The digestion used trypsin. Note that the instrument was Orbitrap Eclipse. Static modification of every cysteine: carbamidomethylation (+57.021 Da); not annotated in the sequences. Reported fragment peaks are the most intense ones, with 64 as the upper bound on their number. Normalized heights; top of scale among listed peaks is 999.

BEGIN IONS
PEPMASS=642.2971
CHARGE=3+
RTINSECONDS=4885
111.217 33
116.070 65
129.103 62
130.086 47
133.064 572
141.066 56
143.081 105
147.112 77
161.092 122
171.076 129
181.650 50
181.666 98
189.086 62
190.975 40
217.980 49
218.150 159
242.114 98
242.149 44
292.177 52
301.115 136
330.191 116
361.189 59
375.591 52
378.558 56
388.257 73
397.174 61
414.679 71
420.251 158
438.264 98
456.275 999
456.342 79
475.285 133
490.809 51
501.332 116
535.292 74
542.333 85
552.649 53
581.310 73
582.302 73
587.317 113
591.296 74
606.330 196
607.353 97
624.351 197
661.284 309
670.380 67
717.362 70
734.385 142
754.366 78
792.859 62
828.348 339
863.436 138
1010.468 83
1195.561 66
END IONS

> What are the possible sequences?
STANDIQANM[Oxidation]EQAM[Oxidation]GIAK
Conf.: 99%
Other candidates: none in contention

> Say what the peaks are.
129.103  y1-H2O
130.086  y1-NH3
147.112  y1
161.092  a2
171.076  b2-H2O
189.086  b2
218.150  y2
242.114  b3-H2O
242.149  internal-GIA
301.115  internal-AND
388.257  y4
535.292  y5
542.333  y6-CH4SO
606.330  y6
717.362  y7-NH3
734.385  y7
863.436  y8
1010.468  y9
1195.561  y11

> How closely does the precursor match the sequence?
Error +1.5 ppm vs. calculated m/z 642.2962.

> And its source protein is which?
ESAT-6-like protein EsxD (esxD, O05453), residues 14 to 31.

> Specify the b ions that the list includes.
b2.